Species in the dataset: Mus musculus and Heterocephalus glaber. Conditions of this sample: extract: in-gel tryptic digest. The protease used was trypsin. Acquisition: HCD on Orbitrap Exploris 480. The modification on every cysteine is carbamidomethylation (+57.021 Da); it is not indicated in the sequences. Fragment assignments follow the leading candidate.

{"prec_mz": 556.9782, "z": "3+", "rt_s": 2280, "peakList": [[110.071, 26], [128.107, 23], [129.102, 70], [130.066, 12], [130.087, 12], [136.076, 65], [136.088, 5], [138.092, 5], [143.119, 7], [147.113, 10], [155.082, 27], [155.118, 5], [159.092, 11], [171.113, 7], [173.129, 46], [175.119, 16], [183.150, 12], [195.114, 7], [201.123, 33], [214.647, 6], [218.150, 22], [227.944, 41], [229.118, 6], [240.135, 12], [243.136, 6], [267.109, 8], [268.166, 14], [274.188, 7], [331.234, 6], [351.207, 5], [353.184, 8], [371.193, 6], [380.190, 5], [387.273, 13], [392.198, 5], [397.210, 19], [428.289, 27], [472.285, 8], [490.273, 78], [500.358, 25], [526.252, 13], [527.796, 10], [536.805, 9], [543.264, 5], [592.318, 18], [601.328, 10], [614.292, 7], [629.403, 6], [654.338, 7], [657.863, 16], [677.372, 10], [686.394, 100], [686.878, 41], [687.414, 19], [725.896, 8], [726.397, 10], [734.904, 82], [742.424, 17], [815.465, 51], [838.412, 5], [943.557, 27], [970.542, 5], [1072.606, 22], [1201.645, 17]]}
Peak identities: 175.119 (y1); 274.188 (y2); 387.273 (y3); 500.358 (y4); 629.403 (y5); 815.465 (y7); 943.557 (y8); 472.285 (y8 2+); 1072.606 (y9); 536.805 (y9 2+); 1201.645 (y10); 601.328 (y10 2+); 657.863 (y11 2+); 734.904 (y13 2+); 490.273 (y13 3+); 201.123 (b2); 527.796 (y9-H2O 2+); 592.318 (y10-H2O 2+); 677.372 (y12-H2O 2+); 725.896 (y13-H2O 2+); 726.397 (y13-NH3 2+); 173.129 (a2); 268.166 (internal PGL); 397.210 (internal PGLE); 526.252 (internal PGLEE)
Shortlist:
1) VTPGLEEKEGELLVR 0.99
Precursor mass error: +2.0 ppm